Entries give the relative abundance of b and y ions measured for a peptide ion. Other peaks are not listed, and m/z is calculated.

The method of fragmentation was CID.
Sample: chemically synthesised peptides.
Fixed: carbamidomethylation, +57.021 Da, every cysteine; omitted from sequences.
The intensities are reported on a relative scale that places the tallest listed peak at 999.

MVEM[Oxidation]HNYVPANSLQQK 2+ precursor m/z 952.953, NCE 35
275.17 3 y2
360.16 4 b3
403.23 6 y3
443.24 9 y8 2+
492.78 6 y9 2+
507.19 19 b4
510.72 2 b8 2+
516.31 12 y4
559.24 2 b9 2+
603.35 42 y5
631.33 7 y11 2+
644.25 31 b5
651.78 3 b11 2+
695.30 8 b12 2+
717.39 52 y6
758.30 50 b6
773.38 41 y13 2+
788.43 34 y7
815.87 1 b14 2+
837.90 58 y14 2+
879.90 25 b15 2+
885.48 999 y8
887.43 21 y15 2+
921.36 847 b7
984.55 159 y9
1020.43 674 b8
1147.61 74 y10
1188.52 36 b10
1261.65 93 y11
1302.56 37 b11
1389.59 8 b12
1398.71 32 y12
1502.68 18 b13
1545.75 6 y13
1630.74 43 b14
1758.79 2 b15

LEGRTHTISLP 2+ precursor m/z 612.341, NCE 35
229.15 9 y2
243.13 3 b2
279.16 3 b5 2+
316.19 13 y3
398.21 24 b7 2+
429.27 6 y4
454.75 76 b8 2+
456.26 8 b4
462.77 2 y8 2+
491.28 25 y9 2+
498.27 215 b9 2+
530.32 17 y5
554.81 999 b10 2+
557.30 8 b5
667.38 4 y6
694.36 23 b6
768.43 9 y7
795.41 12 b7
908.49 57 b8
981.55 5 y9
995.53 20 b9
1108.61 28 b10
1110.59 13 y10

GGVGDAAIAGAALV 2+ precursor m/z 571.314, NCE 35
214.12 24 b3
231.17 166 y2
271.14 21 b4
302.21 100 y3
373.24 28 y4
386.17 166 b5
430.27 301 y5
457.20 199 b6
501.30 764 y6
528.24 278 b7
614.39 315 y7
641.33 696 b8
685.42 189 y8
712.36 478 b9
756.46 262 y9
769.38 74 b10
840.42 255 b11
871.49 24 y10
911.46 999 b12
928.51 136 y11
1024.54 567 b13
1027.58 3 y12

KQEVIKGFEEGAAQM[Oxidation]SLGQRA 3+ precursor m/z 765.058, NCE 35
243.14 10 b4 2+
246.16 64 y2
257.16 32 b2
272.66 2 y5 2+
316.18 18 y6 2+
374.21 85 y3
386.20 59 b3
389.70 27 y7 2+
392.24 10 b7 2+
431.24 490 y4
453.73 56 y8 2+
465.77 30 b8 2+
485.27 94 b4
489.25 77 y9 2+
524.76 33 y10 2+
530.30 31 b9 2+
544.32 229 y5
553.27 22 y11 2+
594.82 67 b10 2+
598.36 355 b5
623.33 49 b11 2+
631.35 503 y6
658.85 179 b12 2+
682.32 61 y13 2+
694.36 274 b13 2+
726.45 256 b6
755.85 347 y14 2+
758.39 56 b14 2+
778.39 350 y7
783.47 23 b7
784.36 61 y15 2+
831.91 354 b15 2+
848.41 143 y16 2+
875.43 153 b16 2+
904.95 115 y17 2+
906.45 427 y8
930.54 71 b8
931.97 546 b17 2+
954.49 140 y18 2+
960.48 155 b18 2+
977.48 386 y9
1019.01 533 y19 2+
1024.51 247 b19 2+
1048.52 80 y10
1059.58 66 b9
1083.04 999 y20 2+
1102.56 13 b20 2+
1105.54 161 y11
1188.63 69 b10
1234.58 94 y12
1245.65 28 b11
1316.68 62 b12
1363.63 20 y13
1387.72 62 b13
1510.70 3 y14
1515.78 14 b14
1567.72 16 y15
1695.81 3 y16
1919.95 1 b18